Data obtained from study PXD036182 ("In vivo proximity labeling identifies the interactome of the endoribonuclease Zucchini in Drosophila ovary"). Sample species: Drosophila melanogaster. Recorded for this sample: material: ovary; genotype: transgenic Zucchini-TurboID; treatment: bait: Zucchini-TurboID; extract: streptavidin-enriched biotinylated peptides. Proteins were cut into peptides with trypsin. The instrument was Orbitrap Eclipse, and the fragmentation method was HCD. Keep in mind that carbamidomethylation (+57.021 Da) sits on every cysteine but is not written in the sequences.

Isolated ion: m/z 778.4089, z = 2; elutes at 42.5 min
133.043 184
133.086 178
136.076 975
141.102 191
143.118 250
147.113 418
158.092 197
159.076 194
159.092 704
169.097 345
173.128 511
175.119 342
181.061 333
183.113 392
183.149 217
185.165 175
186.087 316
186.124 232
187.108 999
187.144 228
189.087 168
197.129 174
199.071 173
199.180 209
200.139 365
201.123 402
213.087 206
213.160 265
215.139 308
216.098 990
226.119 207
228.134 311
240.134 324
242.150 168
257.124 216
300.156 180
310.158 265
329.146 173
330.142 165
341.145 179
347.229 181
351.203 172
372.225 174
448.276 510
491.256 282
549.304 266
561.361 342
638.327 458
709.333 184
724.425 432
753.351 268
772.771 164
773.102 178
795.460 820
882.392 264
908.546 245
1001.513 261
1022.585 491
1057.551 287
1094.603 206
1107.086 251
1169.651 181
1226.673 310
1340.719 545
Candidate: SQNGFNIAYITTVK
Chance of being right: 99%
Formula: C70H110N18O22; Mass error: -0.6 ppm; Explained intensity: 33%; Species: Drosophila melanogaster; Observed mass: 1554.803 Da; Order not fixed by the main ion series: S1-Q2, T12-V13
Interpreted peaks: 147.113 (y1), 347.229 (y3), 448.276 (y4), 561.361 (y5), 724.425 (y6), 795.460 (y7), 908.546 (y8), 1022.585 (y9), 1169.651 (y10), 1226.673 (y11), 1340.719 (y12), 216.098 (b2), 330.142 (b3), 199.071 (b2-NH3), 136.076 (imm. Y)